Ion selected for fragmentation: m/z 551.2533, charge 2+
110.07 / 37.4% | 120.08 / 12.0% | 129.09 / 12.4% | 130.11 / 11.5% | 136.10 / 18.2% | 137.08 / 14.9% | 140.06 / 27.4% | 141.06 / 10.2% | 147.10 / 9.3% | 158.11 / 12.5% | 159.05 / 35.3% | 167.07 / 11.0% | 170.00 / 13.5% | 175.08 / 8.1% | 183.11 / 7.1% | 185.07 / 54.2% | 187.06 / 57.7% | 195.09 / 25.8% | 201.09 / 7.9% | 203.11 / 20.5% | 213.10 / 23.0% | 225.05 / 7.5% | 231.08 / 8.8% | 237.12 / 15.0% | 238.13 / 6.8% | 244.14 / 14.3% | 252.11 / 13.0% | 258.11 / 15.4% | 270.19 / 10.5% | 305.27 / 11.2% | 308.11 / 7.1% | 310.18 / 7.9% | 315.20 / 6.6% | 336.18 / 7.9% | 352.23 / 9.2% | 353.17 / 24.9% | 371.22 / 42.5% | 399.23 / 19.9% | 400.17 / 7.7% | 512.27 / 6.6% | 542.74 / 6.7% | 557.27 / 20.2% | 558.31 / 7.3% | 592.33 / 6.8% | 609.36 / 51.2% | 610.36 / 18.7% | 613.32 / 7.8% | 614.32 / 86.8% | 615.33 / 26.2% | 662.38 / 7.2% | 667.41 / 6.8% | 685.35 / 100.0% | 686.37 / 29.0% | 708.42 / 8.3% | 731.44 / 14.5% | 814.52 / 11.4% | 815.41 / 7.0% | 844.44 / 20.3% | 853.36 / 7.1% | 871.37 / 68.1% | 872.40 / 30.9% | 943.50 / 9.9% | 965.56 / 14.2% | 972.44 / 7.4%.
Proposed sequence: ETGEAGWWR[Label:13C(6)15N(4)] (high, 99%)
Mods: a heavy SILAC label on R9
Matched intensity: 53%
Protein's organism: Homo sapiens
Observed mass: 1100.492 Da
Order not shown by the fragments: none
Annotated peaks: 159.05: immonium W, 167.07: y1-18, 185.07: y1, 203.11: a2, 213.10: b2-18, 231.08: b2, 270.19: b3-18, 308.11: y4^2+, 353.17: y2-18, 371.22: y2, 557.27: y3, 558.31: y3 iso1, 614.32: y4, 615.33: y4 iso1, 667.41: y5-18, 685.35: y5, 686.37: y5 iso1, 731.44: b7, 814.52: y6, 815.41: y6 iso1, 853.36: y7-18, 871.37: y7, 872.40: y7 iso1, 972.44: y8

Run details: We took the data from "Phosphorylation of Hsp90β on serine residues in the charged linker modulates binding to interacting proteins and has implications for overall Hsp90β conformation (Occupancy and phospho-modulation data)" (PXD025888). Sample organism: Homo sapiens. The experiment used Orbitrap Fusion as its mass spectrometer. Low-resolution MS/MS; allow 0.5 m/z on fragment masses.